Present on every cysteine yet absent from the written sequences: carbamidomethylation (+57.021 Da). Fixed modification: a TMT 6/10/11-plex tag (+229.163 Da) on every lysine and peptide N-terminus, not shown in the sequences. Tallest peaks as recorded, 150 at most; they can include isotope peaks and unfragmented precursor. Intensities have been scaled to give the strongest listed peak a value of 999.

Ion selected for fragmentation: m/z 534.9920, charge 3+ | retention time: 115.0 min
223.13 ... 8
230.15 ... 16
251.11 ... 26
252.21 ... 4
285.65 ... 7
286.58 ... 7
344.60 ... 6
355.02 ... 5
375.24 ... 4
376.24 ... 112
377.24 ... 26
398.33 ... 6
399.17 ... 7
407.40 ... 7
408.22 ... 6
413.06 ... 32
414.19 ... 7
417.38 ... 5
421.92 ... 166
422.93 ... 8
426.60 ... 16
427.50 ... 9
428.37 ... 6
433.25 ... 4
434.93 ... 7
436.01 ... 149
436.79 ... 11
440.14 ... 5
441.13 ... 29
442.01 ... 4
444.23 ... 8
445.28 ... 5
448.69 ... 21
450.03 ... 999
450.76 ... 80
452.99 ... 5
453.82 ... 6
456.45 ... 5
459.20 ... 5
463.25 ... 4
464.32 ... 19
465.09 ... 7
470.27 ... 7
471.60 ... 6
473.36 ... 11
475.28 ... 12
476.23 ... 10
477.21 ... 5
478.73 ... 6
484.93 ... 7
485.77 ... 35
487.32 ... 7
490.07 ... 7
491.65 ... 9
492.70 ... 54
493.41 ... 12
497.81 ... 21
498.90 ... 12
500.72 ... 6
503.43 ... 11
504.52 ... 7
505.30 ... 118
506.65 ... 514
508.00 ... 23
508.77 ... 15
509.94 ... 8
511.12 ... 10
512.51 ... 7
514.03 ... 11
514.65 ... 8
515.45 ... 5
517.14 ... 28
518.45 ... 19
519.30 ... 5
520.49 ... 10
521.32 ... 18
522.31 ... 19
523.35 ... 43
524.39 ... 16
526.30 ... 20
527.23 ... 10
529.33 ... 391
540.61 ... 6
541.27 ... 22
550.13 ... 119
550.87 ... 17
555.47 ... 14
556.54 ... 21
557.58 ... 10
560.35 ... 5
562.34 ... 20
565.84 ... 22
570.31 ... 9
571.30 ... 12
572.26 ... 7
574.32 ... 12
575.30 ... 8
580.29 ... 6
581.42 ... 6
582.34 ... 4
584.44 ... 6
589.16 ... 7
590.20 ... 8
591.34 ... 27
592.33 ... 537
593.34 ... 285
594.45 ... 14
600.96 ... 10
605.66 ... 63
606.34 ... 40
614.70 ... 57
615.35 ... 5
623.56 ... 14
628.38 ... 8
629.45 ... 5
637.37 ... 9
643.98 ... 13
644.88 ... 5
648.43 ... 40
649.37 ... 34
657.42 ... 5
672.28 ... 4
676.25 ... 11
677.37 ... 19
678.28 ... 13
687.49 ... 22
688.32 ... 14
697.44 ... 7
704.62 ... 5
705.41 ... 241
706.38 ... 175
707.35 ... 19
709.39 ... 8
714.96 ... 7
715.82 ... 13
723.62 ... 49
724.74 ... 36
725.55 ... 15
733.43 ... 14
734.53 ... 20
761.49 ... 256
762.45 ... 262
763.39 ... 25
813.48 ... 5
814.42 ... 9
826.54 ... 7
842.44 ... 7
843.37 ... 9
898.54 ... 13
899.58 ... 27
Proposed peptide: TLFGLHLSQ(deam)K - 0.99
Share of listed intensity explained: 57%
Bond coverage: 7 of 9
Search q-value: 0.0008
Source protein: Bifunctional purine biosynthesis protein ATIC (ATIC, P31939)
Protein positions: 380-389
Protein's organism: Homo sapiens
Measured neutral mass: 1601.954 Da
Fragment annotation:
376.24 → y1
377.24 → y1 13C
421.92 → y5^2+
450.03 → b6^2+
505.30 → y2
506.65 → y7^2+ or b7^2+
529.33 → p-H2O^3+
550.13 → b8^2+
591.34 → b3
592.33 → y3
648.43 → b4
687.49 → y4-H2O
705.41 → y4
761.49 → b5

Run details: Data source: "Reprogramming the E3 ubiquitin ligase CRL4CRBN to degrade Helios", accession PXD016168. organism=Homo sapiens. Sample details: run type: fraction series; strain: Jurkat; material: cells; health: T-cell acute lymphoblastic leukemia cell line; time: 4 hours; tmt channels: vehicle (DMSO) x3, ALV1 1 µM, ALV2 1 µM; fraction: 6. Cleavage enzyme: trypsin. Acquired on Orbitrap Fusion Lumos with CID. Fragments were measured at unit resolution, so match them within 0.5 m/z.